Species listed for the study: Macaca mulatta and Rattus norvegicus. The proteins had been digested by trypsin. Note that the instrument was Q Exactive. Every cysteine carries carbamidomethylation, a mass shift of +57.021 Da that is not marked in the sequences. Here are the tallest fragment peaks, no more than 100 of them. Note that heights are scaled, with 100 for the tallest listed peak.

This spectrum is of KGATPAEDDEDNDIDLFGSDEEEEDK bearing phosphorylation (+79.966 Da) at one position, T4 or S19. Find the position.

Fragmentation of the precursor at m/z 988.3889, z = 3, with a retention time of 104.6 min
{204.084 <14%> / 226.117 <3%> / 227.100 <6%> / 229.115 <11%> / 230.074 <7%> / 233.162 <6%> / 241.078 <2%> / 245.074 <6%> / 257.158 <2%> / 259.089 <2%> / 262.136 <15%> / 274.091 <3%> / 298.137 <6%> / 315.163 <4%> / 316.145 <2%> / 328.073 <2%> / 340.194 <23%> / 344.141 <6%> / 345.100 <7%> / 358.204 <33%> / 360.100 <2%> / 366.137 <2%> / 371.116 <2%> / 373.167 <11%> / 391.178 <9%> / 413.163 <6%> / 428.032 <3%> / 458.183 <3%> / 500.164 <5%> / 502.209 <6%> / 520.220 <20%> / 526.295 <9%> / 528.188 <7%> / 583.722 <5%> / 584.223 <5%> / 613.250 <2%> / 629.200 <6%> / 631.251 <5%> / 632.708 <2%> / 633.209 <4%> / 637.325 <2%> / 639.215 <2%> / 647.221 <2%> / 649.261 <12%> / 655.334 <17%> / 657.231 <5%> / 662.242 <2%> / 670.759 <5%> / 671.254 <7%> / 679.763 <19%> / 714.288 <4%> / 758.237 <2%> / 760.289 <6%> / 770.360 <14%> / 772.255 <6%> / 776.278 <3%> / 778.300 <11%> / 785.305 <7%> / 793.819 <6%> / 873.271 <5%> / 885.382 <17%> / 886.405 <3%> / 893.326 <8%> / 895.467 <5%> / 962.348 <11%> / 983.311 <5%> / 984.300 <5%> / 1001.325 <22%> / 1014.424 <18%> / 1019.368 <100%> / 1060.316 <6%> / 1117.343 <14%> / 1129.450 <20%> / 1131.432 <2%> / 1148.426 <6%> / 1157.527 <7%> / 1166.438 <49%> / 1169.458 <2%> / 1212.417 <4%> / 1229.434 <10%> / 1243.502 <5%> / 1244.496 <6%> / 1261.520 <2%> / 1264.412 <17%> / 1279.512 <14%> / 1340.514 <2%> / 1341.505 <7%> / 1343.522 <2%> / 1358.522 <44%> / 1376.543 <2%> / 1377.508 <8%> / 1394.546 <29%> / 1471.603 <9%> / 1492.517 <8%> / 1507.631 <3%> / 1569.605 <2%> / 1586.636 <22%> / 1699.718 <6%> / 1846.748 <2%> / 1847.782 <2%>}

b4 at 358.204, b13 at 1358.522 and b15 at 1586.636 will fit S19 but will not fit T4. The location is S19: KGATPAEDDEDNDIDLFGS[+79.9663]DEEEEDK.

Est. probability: 99%
Assignments:
y2: 262.14
y3: 391.18
y4: 520.22
y5: 649.26
y6: 778.30
y7: 893.33
y8: 1060.32
y9: 1117.34
y10: 1264.41
y10++: 632.71
y11: 1377.51
y12: 1492.52
b3: 257.16
b4: 358.20
b6: 526.30
b7: 655.33
b8: 770.36
b9: 885.38
b10: 1014.42
b11: 1129.45
b12: 1243.50
b13: 1358.52
b13++: 679.76
b14: 1471.60
b15: 1586.64
b15++: 793.82
b16: 1699.72
y3-H2O: 373.17
y4-H2O: 502.21
y5-H2O: 631.25
y6-H2O: 760.29
y8-H3PO4: 962.35
y9-H3PO4: 1019.37
y10-H3PO4: 1166.44
y10-H3PO4++: 583.72
y11-H3PO4: 1279.51
y12-H3PO4: 1394.55
y13-H3PO4: 1507.63
b4-H2O: 340.19
b7-H2O: 637.33
b12-H2O++: 613.25
b13-H2O: 1340.51
b13-NH3: 1341.51
b13-H2O++: 670.76
b13-NH3++: 671.25
b15-NH3: 1569.61
b15-NH3++: 785.31
int(DI): 229.12
int(DN): 230.07
int(EE-H2O): 241.08
int(ED): 245.07
int(EE): 259.09
int(PAE): 298.14
int(DID): 344.14
int(DND): 345.10
int(EDD): 360.10
int(PAED): 413.16
int(DNDI): 458.18
int(PAEDD): 528.19
int(PAEDDE): 657.23
y10-H3PO4++ M+1: 584.22
b12 M+1: 1244.50